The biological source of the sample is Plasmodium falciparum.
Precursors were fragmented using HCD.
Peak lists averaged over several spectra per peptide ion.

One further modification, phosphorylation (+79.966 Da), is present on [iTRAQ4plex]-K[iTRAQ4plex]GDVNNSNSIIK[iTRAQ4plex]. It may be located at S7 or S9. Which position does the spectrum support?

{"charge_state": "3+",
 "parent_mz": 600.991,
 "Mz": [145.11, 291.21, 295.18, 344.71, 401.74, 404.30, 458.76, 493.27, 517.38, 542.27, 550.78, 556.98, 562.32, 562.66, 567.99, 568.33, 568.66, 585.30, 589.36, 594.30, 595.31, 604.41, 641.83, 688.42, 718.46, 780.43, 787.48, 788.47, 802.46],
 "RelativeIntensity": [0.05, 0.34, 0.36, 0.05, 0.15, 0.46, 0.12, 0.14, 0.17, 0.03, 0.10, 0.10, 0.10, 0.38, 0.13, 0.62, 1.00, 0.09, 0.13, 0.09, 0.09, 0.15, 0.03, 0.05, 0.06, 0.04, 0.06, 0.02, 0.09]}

A fit to y4 at 604.41 and y5 at 718.46 is obtained with S7 and not with S9. Localized to S7: [iTRAQ4plex]-K[iTRAQ4plex]GDVNNS[Phospho]NSIIK[iTRAQ4plex].

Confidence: 99%
Fragment matches: whole tag at 145.11 | y1 at 291.21 | b3²⁺ at 295.18 | b4²⁺ at 344.71 | b5²⁺ at 401.74 | y2 at 404.30 | b6²⁺ at 458.76 | b7-H3PO4²⁺ at 493.27 | y3 at 517.38 | p-H3PO4³⁺ at 568.33 | p-H3PO4³⁺+i at 568.66 | b3 at 589.36 | p-NH3³⁺ at 595.31 | y4 at 604.41 | b4 at 688.42 | y5 at 718.46 | y6-H3PO4 at 787.48 | y6-H3PO4+i at 788.47 | b5 at 802.46